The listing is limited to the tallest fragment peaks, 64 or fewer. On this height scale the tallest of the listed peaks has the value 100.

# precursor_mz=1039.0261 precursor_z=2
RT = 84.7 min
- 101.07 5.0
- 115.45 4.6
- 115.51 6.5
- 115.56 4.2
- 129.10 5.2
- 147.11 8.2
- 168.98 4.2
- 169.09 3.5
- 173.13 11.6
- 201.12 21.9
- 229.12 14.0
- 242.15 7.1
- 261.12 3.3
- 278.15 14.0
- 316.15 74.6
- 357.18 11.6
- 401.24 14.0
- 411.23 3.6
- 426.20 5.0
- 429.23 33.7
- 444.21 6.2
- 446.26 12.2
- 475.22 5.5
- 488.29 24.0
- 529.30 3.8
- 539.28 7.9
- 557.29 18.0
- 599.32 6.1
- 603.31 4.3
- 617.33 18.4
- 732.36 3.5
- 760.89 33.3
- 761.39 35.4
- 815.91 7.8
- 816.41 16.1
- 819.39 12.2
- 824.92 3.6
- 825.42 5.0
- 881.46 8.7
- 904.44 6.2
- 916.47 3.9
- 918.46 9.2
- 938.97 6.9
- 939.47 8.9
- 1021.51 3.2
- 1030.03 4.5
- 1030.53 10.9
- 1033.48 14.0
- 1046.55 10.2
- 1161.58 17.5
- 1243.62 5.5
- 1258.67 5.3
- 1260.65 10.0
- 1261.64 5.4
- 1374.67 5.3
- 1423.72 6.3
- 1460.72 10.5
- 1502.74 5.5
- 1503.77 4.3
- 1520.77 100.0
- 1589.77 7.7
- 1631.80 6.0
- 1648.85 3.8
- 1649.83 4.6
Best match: SLDLQPYVDKVSDEPLMK, probability 99%
Molecular formula: C92H149N21O31S | Theoretical neutral mass: 2076.0449 Da | Backbone bonds with an ion: 15 of 17 | Precursor neutral mass: 2076.038 Da
Labelled peaks:
- imm(Q), 101.07
- y_1-H2O, 129.10
- y_1, 147.11
- a_2, 173.13
- b_2, 201.12
- int. LD, 229.12
- int. LQ, 242.15
- y_2-NH3, 261.12
- y_2, 278.15
- b_3, 316.15
- int. DLQ, 357.18
- a_4, 401.24
- b_4-H2O, 411.23
- b_4, 429.23
- int. PYVD, 475.22
- y_4, 488.29
- a_5, 529.30
- b_5-H2O, 539.28
- b_5, 557.29
- y_5-H2O, 599.32
- int. PYVDK, 603.31
- y_5, 617.33
- y_6, 732.36
- y_13(2+), 760.89
- y_13(2+) iso1, 761.39
- y_14-H2O(2+), 815.91
- y_14-NH3(2+), 816.41
- y_7, 819.39
- y_14(2+), 824.92
- y_14(2+) iso1, 825.42
- y_15(2+), 881.46
- b_8, 916.47
- y_8, 918.46
- y_16(2+), 938.97
- y_16(2+) iso1, 939.47
- precursor-H2O(2+), 1030.03
- y_9, 1046.55
- y_10, 1161.58
- y_11-NH3, 1243.62
- b_11, 1258.67
- y_11, 1260.65
- y_12, 1423.72
- b_13, 1460.72
- y_13, 1520.77
- b_14, 1589.77
- y_14-NH3, 1631.80

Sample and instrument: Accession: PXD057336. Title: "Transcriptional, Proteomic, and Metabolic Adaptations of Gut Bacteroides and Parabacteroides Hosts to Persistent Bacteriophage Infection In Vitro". The peptides result from digestion with trypsin. Spectra were recorded on Orbitrap Exploris 480 using HCD fragmentation.